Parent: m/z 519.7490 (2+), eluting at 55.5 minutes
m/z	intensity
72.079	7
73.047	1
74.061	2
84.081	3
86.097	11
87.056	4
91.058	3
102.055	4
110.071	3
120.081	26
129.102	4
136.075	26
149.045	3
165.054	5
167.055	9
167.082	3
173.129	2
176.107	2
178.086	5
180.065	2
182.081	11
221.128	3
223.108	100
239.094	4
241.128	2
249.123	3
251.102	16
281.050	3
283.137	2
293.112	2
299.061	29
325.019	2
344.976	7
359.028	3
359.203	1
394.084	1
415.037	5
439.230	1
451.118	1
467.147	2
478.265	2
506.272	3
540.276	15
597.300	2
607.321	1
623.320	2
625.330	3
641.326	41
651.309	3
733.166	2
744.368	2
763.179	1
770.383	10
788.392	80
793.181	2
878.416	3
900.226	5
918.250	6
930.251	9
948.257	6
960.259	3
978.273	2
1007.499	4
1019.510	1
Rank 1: SYFTTRTY
Match confidence: 99%
Other candidates: -
PTMs: none; Calculated monoisotopic mass: 1037.4818 Da; Protein: Emerin (EMD, P50402); Protein positions: 98-105
Peak labels: y1 +Y = 182.081 | y3 +RT = 439.230 | y4 +T = 540.276 | y5 +T = 641.326 | y6 +F = 788.392 | b2 +SY = 251.102 | y5-H2O = 623.320 | y6-H2O = 770.383 | a2 = 223.108 | internal FT-CO = 221.128 | internal FT = 249.123 | internal TTR = 359.203 | internal FTTR = 506.272 | immonium T = 74.061 | immonium F = 120.081 | immonium Y = 136.075

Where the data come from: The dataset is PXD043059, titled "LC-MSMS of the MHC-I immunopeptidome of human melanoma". The specimen is from Homo sapiens. The sample: extract: MHC class I immunoprecipitated peptides. The peptides were not produced by a protease digestion step. Run on orbitrap.